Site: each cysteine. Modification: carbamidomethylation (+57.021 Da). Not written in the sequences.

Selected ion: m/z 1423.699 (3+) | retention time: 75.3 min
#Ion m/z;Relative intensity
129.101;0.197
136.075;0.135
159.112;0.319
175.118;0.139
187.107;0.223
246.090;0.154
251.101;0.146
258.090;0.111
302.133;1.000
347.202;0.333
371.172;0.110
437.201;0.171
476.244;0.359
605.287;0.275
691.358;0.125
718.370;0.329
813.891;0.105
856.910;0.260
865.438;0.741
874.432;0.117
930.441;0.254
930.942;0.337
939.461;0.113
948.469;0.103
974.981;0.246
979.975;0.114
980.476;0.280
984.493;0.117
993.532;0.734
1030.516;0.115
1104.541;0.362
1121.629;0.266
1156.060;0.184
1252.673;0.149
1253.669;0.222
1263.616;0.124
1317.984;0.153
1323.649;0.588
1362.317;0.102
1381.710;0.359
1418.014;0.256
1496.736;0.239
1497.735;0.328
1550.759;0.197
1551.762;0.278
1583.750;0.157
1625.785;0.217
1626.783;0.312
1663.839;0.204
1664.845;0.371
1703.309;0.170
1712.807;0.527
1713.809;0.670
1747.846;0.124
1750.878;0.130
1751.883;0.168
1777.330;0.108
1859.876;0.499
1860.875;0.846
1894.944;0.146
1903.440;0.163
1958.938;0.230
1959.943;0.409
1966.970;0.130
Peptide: SVDYPCLLRPSYVLSGSAMNVVFSEDEMKKFLEEATR with an M+1 precursor - moderate, 75%; or SVDYPCLLRPSYVLSGSAMN[Deamidated]VVFSEDEMKKFLEEATR - very weak, 15%
The extra dalton could be deamidation or an isotope peak.
From protein: Carbamoyl-phosphate synthase [ammonia], mitochondrial (CPS1, P31327); Location: 1121-1157; Organism: Homo sapiens
Annotated peaks, assuming the first:
302.133 → b_3
1860.875 → y_15 13C
865.438 → y_7
993.532 → y_8
1713.809 → y_14 13C
1712.807 → y_14
1859.876 → y_15
1959.943 → y_16 13C
1664.845 → b_14 13C
1104.541 → b_9
476.244 → y_4
1381.710 → y_11
930.942 → y_15²⁺ 13C
347.202 → y_3
718.370 → y_6
1497.735 → y_12 13C
159.112 → a_2
1626.783 → y_13 13C
980.476 → y_16²⁺ 13C
1551.762 → b_13 13C
605.287 → y_5
1121.629 → y_9
856.910 → y_14²⁺
930.441 → y_15²⁺
974.981 → b_18-NH3²⁺
1496.736 → y_12
1958.938 → y_16
187.107 → b_2
1253.669 → y_10 13C
1625.785 → y_13
1663.839 → b_14
1550.759 → b_13
1751.883 → b_15 13C
246.090 → internal MN
1252.673 → y_10
1894.944 → b_17
251.101 → internal SY
175.118 → y_1
136.075 → imm Y
1750.878 → b_15
691.358 → y_11²⁺
979.975 → y_16²⁺
939.461 → b_17-NH3²⁺
258.090 → internal PC
371.172 → internal PCL

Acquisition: Source species: Homo sapiens. Digestion protease: trypsin. Acquired with HCD fragmentation.